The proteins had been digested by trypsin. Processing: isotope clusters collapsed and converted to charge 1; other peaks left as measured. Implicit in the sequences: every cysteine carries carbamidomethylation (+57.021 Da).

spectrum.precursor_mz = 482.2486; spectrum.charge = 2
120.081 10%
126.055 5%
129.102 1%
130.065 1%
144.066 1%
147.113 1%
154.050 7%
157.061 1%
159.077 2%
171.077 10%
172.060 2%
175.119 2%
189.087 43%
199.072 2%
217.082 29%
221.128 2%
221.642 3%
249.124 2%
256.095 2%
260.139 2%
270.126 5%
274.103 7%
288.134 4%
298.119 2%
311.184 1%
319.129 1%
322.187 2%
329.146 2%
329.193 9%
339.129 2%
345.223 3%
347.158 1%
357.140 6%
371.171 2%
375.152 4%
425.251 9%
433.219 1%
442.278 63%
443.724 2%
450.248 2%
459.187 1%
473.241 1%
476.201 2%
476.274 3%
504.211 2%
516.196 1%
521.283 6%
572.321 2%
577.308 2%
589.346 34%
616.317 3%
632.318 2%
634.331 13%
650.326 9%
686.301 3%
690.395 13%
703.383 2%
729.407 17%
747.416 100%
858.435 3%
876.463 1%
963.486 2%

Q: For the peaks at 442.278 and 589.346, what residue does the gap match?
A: The gap equals 147.068 and corresponds to phenylalanine (F), which has a residue mass of 147.068.

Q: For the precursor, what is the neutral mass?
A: Take the m/z, subtract 1.00728, multiply what remains by 2, and you get 962.483 Da.

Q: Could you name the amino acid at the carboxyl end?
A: Leucine or isoleucine, written L/I.

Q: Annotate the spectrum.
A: 345.223 y3; 442.278 y4; 221.642 y4 2+; 589.346 y5; 690.395 y6; 747.416 y7; 876.463 y8; 217.082 b2; 274.103 b3; 375.152 b4; 425.251 y4-NH3; 572.321 y5-NH3; 729.407 y7-H2O; 199.072 b2-H2O; 256.095 b3-H2O; 357.140 b4-H2O; 504.211 b5-H2O; 189.087 a2; 347.158 a4; 473.241 prec-H2O 2+; 963.486 prec; 159.077 internal GT; 221.128 internal TF-CO; 249.124 internal TF; 311.184 internal PGR; 120.081 imm. F

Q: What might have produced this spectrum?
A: SEGTFPGRI, 99%

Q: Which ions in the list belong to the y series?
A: y3, y4, y5, y6, y7 and y8.

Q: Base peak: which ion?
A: m/z 747.416 is labelled y7, which refers to the last 7 residues (GTFPGRI), charge 1+.

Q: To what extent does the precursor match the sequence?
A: +0.5 ppm, based on a calculated m/z of 482.2483.